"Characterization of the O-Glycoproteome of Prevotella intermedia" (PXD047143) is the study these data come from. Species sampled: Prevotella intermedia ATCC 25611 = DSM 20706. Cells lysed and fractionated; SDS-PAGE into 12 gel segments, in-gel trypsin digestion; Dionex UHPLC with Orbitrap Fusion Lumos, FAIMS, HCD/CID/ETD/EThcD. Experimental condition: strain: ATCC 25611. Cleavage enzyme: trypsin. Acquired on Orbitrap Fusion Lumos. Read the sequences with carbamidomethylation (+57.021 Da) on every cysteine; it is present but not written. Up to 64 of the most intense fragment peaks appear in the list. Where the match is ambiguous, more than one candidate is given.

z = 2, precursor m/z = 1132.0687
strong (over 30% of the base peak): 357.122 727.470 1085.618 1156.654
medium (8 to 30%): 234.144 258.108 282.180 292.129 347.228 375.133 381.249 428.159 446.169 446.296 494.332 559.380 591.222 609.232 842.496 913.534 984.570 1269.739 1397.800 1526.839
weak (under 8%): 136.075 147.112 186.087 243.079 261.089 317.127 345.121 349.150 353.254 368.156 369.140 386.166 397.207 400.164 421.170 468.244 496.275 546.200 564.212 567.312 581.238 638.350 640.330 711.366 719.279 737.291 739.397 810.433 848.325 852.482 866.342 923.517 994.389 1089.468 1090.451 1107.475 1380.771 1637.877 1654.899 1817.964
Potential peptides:
* EMNAYQQ(deam)QLATAADPALVISK	99%
Modified residues: deamidation on Q7
Formula: C98H159N25O34S
Monoisotopic mass: 2262.1202 Da
Bonds covered: 18 of 20
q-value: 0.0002
Neutral mass: 2262.123 Da
Residues whose order the peaks leave open: E1-M2, P15-A16
Peak labels:
- y1, 147.11
- y2, 234.14
- y3, 347.23
- y4, 446.30
- y5, 559.38
- y7, 727.47
- y8, 842.50
- y9, 913.53
- y10, 984.57
- y11, 1085.62
- y12, 1156.65
- y13, 1269.74
- y14, 1397.80
- y15, 1526.84
- y16, 1654.90
- y17, 1817.96
- b2, 261.09
- b3, 375.13
- b4, 446.17
- b5, 609.23
- b6, 737.29
- b8, 994.39
- b9, 1107.48
- y14-NH3, 1380.77
- y16-NH3, 1637.88
- b2-H2O, 243.08
- b3-H2O, 357.12
- b4-H2O, 428.16
- b5-H2O, 591.22
- b6-H2O, 719.28
- b7-H2O, 848.33
- b9-H2O, 1089.47
- b9-NH3, 1090.45
- a5, 581.24
- int(NA), 186.09
- int(QQ(deam)), 258.11
- int(PAL), 282.18
- int(YQ), 292.13
- int(MNA), 317.13
- int(NAY), 349.15
- int(PALV), 381.25
- int(QQ(deam)Q), 386.17
- int(DPAL), 397.21
- int(YQQ(deam)), 421.17
- int(PALVI), 494.33
- Y immonium, 136.08